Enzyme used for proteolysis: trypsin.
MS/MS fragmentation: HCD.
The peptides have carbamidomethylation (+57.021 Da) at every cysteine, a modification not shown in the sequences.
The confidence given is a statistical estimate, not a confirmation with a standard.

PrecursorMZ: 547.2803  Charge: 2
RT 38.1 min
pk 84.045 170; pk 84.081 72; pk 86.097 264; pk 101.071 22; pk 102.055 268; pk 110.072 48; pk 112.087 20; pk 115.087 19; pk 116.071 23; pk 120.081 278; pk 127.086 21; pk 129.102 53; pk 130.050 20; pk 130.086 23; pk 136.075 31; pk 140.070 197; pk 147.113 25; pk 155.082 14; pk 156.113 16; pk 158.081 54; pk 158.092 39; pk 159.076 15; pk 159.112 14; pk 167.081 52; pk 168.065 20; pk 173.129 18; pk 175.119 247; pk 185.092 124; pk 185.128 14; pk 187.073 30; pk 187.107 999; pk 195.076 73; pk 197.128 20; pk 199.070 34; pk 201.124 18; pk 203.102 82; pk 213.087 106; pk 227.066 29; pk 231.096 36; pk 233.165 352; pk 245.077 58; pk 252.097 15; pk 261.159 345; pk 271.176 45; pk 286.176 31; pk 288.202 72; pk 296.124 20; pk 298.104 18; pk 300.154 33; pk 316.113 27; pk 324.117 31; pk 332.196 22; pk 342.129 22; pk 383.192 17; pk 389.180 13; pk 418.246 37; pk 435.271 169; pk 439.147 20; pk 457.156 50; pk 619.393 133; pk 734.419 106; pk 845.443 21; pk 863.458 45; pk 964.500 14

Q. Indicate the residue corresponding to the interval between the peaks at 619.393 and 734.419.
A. The observed gap, 115.026, agrees with the residue mass of aspartate (D), 115.027.

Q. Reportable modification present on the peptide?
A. None to report.

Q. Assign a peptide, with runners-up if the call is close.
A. ETEDALFLR (confident, 99%)

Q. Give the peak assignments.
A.
175.119 y1
288.202 y2
435.271 y3
619.393 y5
734.419 y6
863.458 y7
964.500 y8
231.096 b2
158.092 y1-NH3
271.176 y2-NH3
418.246 y3-NH3
845.443 y7-H2O
213.087 b2-H2O
342.129 b3-H2O
457.156 b4-H2O
102.055 a1
203.102 a2
298.104 int EDA-H2O
300.154 int DAL
316.113 int EDA
332.196 int ALF
84.045 imm E-H2O
86.097 imm L/I
112.087 imm R-NH3
120.081 imm F

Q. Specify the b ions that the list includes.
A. b2.

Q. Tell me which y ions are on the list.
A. y1, y2, y3, y5, y6, y7 and y8.